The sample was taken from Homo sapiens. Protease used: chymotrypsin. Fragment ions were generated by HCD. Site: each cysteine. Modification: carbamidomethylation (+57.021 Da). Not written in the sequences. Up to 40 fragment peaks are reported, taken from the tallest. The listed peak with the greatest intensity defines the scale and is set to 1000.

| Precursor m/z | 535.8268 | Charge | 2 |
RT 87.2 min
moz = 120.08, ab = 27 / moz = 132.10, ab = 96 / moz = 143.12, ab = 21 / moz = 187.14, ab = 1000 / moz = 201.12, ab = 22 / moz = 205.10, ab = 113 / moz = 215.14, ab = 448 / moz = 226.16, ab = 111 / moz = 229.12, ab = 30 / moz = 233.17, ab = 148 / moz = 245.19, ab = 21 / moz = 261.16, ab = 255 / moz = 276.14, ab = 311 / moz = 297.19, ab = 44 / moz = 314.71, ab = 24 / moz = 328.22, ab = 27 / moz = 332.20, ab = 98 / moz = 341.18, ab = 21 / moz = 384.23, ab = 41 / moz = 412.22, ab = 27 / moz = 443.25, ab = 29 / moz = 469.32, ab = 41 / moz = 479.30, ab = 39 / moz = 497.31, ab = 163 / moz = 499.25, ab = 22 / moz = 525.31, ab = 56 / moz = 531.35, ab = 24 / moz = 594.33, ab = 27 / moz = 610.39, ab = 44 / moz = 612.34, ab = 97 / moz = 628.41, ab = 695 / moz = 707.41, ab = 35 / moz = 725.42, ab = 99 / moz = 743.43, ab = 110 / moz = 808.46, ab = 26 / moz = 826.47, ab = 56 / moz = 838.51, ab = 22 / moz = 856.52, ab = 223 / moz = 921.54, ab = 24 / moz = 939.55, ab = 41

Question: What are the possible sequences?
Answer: TLLDPKASLL 0.99

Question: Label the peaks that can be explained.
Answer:
132.10  y1+
187.14  a2+
201.12  int SL
215.14  b2+
226.16  int PK
229.12  int LD
245.19  y2+
297.19  int PKA
314.71  y6++
328.22  b3+
341.18  int DPK
384.23  int PKAS
412.22  int DPKA
443.25  b4+
497.31  int PKASL
531.35  y5+
610.39  y6-H2O+
628.41  y6+
725.42  y7-H2O+
743.43  y7+
808.46  b8-H2O+
826.47  b8+
838.51  y8-H2O+
856.52  y8+
921.54  b9-H2O+
939.55  b9+

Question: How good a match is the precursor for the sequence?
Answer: The error is +0.7 ppm relative to the theoretical m/z of 535.8264.

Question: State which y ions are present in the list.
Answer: y1, y2, y5, y6, y7 and y8.

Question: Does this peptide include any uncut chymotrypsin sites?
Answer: Total missed: 3 (after L2, L3 and L9).